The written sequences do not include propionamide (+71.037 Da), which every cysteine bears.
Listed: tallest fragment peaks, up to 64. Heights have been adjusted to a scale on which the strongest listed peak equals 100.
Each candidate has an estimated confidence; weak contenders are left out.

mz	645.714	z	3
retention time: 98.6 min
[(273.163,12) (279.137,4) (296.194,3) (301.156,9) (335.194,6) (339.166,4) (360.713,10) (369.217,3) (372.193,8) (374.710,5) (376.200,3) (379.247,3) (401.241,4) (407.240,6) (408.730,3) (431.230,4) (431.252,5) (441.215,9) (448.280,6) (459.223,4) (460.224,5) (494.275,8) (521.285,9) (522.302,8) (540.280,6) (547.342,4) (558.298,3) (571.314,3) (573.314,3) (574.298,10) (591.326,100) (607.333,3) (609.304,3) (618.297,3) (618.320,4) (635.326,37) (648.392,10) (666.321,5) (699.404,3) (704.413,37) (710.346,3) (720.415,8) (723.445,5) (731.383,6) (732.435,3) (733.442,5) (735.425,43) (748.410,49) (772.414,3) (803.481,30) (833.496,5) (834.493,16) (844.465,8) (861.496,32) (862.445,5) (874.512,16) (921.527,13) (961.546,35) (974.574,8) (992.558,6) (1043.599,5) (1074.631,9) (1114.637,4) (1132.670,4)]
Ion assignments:
  494.28 y4
  591.33 y5 +P
  704.41 y6 +L
  803.48 y7 +V
  874.51 y8 +A
  961.55 y9 +S
  1074.63 y10 +I
  407.24 b4
  521.29 b5 +N
  635.33 b6 +N
  748.41 b7 +I
  374.71 b7++
  861.50 b8 +L
  431.25 b8++
  974.57 b9 +I
  376.20 y3-NH3
  573.31 y5-H2O
  574.30 y5-NH3
  699.40 y13-NH3++
  618.30 b6-NH3
  731.38 b7-NH3
  844.47 b8-NH3
  1043.60 b10-H2O
  522.30 b10-H2O++
  1114.64 b11-H2O
  379.25 a4
  607.33 a6
  720.42 a7
  833.50 a8
ID: LGHVNNILISAVLPTAFR - 0.99
Modified residues: none; Theoretical neutral mass: 1934.1102 Da; Backbone bonds with an ion: 11 of 17; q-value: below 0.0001; From protein: Ganglioside-induced differentiation-associated protein 1 (GDAP1, Q8TB36); Protein's organism: Homo sapiens; Peptide ends: one end was not made by the enzyme

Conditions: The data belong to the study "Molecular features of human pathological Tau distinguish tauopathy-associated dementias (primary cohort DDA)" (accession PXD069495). The origin of the sample is Homo sapiens. Sample details: material: cerebral cortex; clinical group: chronic traumatic encephalopathy; extract: sarkosyl-insoluble fraction. Proteins were cut into peptides with trypsin. The mass spectrometer was timsTOF Pro.